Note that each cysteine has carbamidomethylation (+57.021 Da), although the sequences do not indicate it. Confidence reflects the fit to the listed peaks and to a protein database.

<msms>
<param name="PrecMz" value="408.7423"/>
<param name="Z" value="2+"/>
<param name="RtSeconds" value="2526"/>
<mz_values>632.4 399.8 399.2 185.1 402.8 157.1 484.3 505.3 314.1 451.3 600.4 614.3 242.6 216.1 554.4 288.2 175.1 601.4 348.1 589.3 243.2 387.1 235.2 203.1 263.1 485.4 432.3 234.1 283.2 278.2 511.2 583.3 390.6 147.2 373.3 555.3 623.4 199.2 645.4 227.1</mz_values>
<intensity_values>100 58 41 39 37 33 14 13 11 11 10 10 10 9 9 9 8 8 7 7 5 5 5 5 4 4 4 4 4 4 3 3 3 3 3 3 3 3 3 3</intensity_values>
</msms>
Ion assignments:
| m/z | ion |
|---|---|
| 147.2 | y1 |
| 234.1 | y2 |
| 288.2 | y5++ |
| 632.4 | y6 |
| 373.3 | y7++ |
| 185.1 | b2 |
| 484.3 | b5 |
| 583.3 | b6 |
| 216.1 | y2-H2O |
| 614.3 | y6-H2O |
| 157.1 | a2 |
| 399.8 | p-H2O++ |
| 485.4 | b5 iso1 |
ID: ALGELVSK
Chance of being right: 98%
Calculated monoisotopic mass: 815.4753 Da
Error: -6.4 ppm
Matched intensity: 56%
Cleavages seen: 6 of 7
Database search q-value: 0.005
Protein match: TOG domain-containing protein (AB1Y20_001981, A0AB34J849)
Measured neutral mass: 815.470 Da
Order not fixed by the main ion series: E4-L5

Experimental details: Derived from Prymnesium parvum. Sample details: strain: 12B1; material: lyophilized cell pellet; extract: tryptic peptides (urea/SDS lysate). Enzymatic digestion was performed using trypsin. These are CID spectra acquired on Orbitrap Fusion. MS2 resolution: low (0.5 m/z tolerance).